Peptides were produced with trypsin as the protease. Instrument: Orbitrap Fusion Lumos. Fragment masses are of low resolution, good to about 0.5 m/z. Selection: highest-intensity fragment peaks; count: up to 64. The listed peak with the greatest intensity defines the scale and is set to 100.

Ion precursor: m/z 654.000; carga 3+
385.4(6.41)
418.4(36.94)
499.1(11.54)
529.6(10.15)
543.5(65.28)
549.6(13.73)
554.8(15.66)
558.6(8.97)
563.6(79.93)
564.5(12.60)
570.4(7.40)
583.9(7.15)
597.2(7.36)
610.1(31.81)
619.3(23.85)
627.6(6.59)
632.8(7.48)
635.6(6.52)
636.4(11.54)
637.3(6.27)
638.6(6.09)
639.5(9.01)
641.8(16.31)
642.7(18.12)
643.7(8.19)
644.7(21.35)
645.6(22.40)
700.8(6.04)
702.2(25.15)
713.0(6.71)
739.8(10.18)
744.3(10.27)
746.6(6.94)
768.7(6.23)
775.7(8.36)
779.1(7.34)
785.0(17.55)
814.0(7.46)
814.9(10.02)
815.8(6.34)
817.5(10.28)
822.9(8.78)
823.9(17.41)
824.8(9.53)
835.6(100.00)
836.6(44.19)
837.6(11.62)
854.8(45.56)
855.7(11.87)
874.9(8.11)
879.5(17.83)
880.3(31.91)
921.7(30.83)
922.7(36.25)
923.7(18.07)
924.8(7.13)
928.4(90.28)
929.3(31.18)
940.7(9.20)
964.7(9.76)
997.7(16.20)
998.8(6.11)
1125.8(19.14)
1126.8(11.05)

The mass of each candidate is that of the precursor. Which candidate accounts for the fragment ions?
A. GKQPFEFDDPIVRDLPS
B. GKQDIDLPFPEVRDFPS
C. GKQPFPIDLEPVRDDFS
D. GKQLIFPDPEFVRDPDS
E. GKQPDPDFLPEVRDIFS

Answer C: GKQPFPIDLEPVRDDFS. The counts of b and y ions that match are 10 for A, 4 for B, 16 for C, 11 for D and 6 for E.

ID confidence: 0.99
Assignments:
639.5 y5
835.6 y7
418.4 y7^2+
702.2 y12^2+
775.7 y13^2+
823.9 y14^2+
499.1 b9^2+
563.6 b10^2+
739.8 b13^2+
854.8 b15^2+
928.4 b16^2+
619.3 b16^3+
836.6 y7 M+1